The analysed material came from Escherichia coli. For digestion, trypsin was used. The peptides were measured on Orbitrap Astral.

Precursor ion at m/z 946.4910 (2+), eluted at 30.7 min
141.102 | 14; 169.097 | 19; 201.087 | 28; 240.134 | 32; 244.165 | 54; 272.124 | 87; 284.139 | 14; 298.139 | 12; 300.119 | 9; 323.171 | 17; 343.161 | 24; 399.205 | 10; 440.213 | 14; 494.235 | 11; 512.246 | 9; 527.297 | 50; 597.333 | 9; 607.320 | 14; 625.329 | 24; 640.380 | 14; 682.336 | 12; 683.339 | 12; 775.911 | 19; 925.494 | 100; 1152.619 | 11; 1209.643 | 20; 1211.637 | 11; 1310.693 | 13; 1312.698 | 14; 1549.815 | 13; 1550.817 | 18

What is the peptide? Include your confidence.
AEAAPAATGGGIPGMLPWPK 99%

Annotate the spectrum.
internal-AP-CO	141.102
internal-AP	169.097
b(2)	201.087
internal-AAP	240.134
y(2)	244.165
b(3)	272.124
internal-PW	284.139
b(4)	343.161
internal-IPGM	399.205
b(5)	440.213
y(4)	527.297
y(5)	640.380
internal-PGMLPW	682.336
b(8)	683.339
y(8)	925.494
y(11)	1152.619
y(12)	1209.643
y(13)	1310.693
y(16)	1549.815
y(16) M+1	1550.817

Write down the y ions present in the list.
y2, y4, y5, y8, y11, y12, y13 and y16.

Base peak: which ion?
m/z 925.494, ion y(8), the last 8 residues (PGMLPWPK), charge 1+.